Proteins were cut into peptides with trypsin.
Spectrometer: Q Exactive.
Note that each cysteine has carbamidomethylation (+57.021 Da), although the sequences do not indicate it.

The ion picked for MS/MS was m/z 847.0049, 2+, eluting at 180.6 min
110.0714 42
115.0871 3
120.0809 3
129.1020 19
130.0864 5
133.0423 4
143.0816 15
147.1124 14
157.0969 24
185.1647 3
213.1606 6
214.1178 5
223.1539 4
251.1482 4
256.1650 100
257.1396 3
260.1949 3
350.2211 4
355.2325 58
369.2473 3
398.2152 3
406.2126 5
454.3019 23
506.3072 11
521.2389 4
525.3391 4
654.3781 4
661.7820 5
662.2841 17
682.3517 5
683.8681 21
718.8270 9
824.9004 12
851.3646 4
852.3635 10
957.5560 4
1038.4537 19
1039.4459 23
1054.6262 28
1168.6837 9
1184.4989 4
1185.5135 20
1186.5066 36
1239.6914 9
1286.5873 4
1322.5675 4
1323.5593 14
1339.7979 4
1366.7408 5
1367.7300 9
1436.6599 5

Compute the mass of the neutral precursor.
Result 1691.995 Da; calc: (m/z − 1.00728) × 2.

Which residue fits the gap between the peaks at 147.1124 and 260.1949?
The gap comes to 113.0825. The residue that fits is leucine or isoleucine (L/I), residue mass 113.0841.

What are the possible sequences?
1) [Carbamyl]-VLVVANPANTNALILK	0.90

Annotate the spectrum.
a1 115.0871; y1-18 129.1020; y1-17 130.0864; b1 143.0816; y1 147.1124; int(LV-28) 185.1647; int(LV) 213.1606; b2 256.1650; y2 260.1949; b3 355.2325; b4 454.3019; b5 525.3391; y9 957.5560; y10 1054.6262; y11 1168.6837; y12 1239.6914

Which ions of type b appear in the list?
b1, b2, b3, b4 and b5.

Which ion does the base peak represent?
What appears at m/z 256.1650 is b2, namely the first 2 residues (VL), charge 1+.

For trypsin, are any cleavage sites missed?
No missed sites.

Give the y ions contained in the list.
y1, y2, y9, y10, y11 and y12.